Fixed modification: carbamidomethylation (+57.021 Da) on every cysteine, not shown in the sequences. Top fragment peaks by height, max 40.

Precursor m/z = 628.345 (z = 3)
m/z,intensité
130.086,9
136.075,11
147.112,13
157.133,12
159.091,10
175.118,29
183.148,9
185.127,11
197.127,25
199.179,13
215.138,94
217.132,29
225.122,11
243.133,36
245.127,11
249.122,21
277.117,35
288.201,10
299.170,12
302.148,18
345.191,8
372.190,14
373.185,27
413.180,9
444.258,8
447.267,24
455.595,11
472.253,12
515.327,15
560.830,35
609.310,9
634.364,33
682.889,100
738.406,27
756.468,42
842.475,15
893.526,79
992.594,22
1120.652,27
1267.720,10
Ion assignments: y1 +R at 175.118; y2 +L at 288.201; y4 +NI at 515.327; y6 +QI at 756.468; y7 +H at 893.526; y7++ at 447.267; y8 +V at 992.594; y10 +GA at 1120.652; y10++ at 560.830; y11 +F at 1267.720; y11++ at 634.364; y12++ +P at 682.889; b2 +EL at 243.133; y13-H2O++ at 738.406; b2-H2O at 225.122; b3-H2O at 372.190; a2 at 215.138; int PF-CO at 217.132; int PF at 245.127; int FE-CO at 249.122; int FE at 277.117; int PFG at 302.148; int PFGA at 373.185; int PFGAV at 472.253; int PFGAVH at 609.310
Peptide: ELFEPFGAVHQINILR
Conf.: almost certain
PTMs: none
Backbone bonds with an ion: 10 of 15
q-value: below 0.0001
Taxon: Sparus aurata
Order taken from the database: E1-L2, F3-E4, G7-A8, Q11-I12, N13-I14

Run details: The sample was taken from Sparus aurata. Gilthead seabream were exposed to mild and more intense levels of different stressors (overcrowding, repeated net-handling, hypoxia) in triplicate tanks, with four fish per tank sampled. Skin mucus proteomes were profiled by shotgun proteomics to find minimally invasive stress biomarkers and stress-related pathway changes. Conditions of this sample: material: skin mucus; treatment: hypoxia. Digestion: trypsin. Spectrometer: Q Exactive.